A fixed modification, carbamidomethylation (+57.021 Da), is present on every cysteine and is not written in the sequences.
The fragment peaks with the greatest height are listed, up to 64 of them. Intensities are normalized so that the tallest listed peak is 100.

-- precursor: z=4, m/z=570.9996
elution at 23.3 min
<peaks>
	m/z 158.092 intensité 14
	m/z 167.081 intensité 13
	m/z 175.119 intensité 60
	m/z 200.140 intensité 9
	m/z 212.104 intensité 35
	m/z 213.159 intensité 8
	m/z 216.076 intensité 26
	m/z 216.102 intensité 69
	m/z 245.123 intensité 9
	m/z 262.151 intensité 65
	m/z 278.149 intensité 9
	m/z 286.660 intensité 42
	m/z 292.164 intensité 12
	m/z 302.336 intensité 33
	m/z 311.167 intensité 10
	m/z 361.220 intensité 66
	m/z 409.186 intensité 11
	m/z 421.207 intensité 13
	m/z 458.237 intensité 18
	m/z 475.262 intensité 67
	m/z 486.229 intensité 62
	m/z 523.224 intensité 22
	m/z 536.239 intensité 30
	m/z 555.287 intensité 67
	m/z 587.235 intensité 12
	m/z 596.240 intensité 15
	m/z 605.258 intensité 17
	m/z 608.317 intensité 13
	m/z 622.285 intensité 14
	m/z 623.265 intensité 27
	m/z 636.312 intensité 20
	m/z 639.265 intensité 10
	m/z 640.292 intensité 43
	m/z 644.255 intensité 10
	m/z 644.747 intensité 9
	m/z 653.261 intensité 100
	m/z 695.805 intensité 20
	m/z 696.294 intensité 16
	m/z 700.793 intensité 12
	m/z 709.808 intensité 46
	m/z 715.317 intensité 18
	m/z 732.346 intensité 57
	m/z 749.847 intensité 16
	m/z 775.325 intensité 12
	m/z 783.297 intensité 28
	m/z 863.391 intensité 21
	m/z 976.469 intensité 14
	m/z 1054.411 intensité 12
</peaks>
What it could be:
1. KYEDSCPSSHNIMCPNVSR | 0.99
Monoisotopic mass: 2279.9722 Da | Error: -1.3 ppm | Explained intensity: 74% | Cleavages seen: 15 of 18 | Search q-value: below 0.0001 | Protein's organism: Giardia duodenalis
Assigned peaks:
ion	m/z
y1-17	158.092
y1	175.119
internal-PN	212.104
y2-17	245.123
y2	262.151
y5-17^2+	278.149
y5^2+	286.660
b2	292.164
y3	361.220
internal-PSSH	409.186
b3	421.207
y4-17	458.237
y4	475.262
internal-PSSHN	523.224
b4	536.239
y5-17	555.287
b10-18^2+	587.235
b10^2+	596.240
b5-18	605.258
b5	623.265
internal-PSSHNI	636.312
b11-18^2+	644.255
b11-17^2+	644.747
b11^2+	653.261
b12-18^2+	700.793
b12^2+	709.808
y6-17	715.317
y6	732.346
y13^2+	749.847
b13^2+	775.325
b6	783.297
y7	863.391
y8	976.469
b9	1054.411

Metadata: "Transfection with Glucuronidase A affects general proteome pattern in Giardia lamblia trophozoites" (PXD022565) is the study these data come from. This sample is of Giardia duodenalis assemblage B origin. Experimental condition: strain: WBC6; material: trophozoites; genotype: wild type (untransfected); medium: modified TYI-S-33. Protein digestion was performed with trypsin. MS/MS on Q Exactive HF, fragmentation by HCD.